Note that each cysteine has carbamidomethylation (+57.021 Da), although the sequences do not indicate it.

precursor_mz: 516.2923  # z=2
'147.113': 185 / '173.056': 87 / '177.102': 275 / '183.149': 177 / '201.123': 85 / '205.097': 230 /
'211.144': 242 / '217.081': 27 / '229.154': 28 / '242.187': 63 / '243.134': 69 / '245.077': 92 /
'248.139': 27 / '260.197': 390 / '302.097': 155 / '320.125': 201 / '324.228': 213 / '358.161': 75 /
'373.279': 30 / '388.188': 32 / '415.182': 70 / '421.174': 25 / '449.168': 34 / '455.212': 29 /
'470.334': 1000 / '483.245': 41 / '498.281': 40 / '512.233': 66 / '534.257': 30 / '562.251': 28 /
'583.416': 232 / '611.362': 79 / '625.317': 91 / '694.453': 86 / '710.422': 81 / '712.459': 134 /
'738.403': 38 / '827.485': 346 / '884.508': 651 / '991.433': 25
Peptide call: FGDELPILK
Reliability: 99%
Other candidates: none
Calculated mass: 1030.5699 Da
Precursor mass error: +0.1 ppm
Explained intensity: 89%
Cleavages seen: 8 of 8
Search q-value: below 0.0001
From protein: Putative esterase/lipase (Bd0737, Q6MPV3)
Residues the ladder does not order: none
Peak assignments: y1 = 147.113 | internal GD = 173.056 | a2 = 177.102 | internal LP-CO = 183.149 | b2 = 205.097 | internal LP = 211.144 | internal DE-CO = 217.081 | y2-H2O = 242.187 | internal EL = 243.134 | internal DE = 245.077 | y2 = 260.197 | internal GDE = 302.097 | b3 = 320.125 | internal LPI = 324.228 | internal DEL = 358.161 | y3 = 373.279 | internal GDEL = 415.182 | a4 = 421.174 | b4 = 449.168 | internal DELP = 455.212 | y4 = 470.334 | a5 = 534.257 | b5 = 562.251 | y5 = 583.416 | y6-H2O = 694.453 | y6 = 712.459 | y7 = 827.485 | y8 = 884.508

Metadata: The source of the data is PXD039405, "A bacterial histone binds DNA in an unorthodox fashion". Recorded for this sample: organism: Bdellovibrio bacteriovorus; material: cells; extract: whole cell extract; method: Q Exactive, HCD, 120 min gradient. Proteins were cut into peptides with trypsin. Fragmented by HCD.